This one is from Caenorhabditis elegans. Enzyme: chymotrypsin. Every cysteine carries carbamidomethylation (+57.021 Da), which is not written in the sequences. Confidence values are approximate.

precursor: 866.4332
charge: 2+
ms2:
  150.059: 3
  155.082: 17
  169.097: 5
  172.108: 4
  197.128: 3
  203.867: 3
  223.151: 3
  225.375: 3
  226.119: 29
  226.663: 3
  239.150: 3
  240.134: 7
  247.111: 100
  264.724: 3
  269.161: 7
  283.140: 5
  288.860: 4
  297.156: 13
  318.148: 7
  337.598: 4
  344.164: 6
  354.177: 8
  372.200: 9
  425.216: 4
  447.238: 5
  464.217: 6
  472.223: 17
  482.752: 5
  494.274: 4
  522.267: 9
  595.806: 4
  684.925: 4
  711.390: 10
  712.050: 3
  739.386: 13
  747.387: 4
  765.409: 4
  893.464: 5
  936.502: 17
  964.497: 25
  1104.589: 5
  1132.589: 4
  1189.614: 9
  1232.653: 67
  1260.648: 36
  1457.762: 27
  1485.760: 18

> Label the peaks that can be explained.
ion	m/z
y1	150.059
internal PG	155.082
internal PA	169.097
internal GAP	226.119
internal PAA	240.134
y2	247.111
internal GAPG	283.140
internal PAAG	297.156
y3	318.148
b3	372.200
b10²⁺	447.238
y5	472.223
b11²⁺	482.752
a8	711.390
b8	739.386
b10	893.464
a11	936.502
b11	964.497
a13	1104.589
b13	1132.589
b14	1189.614
a15	1232.653
b15	1260.648
a18	1457.762
b18	1485.760

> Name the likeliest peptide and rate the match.
SQRPAAGAPGAPAGAPGAPM, very strong

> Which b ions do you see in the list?
b3, b8, b10, b11, b13, b14, b15 and b18.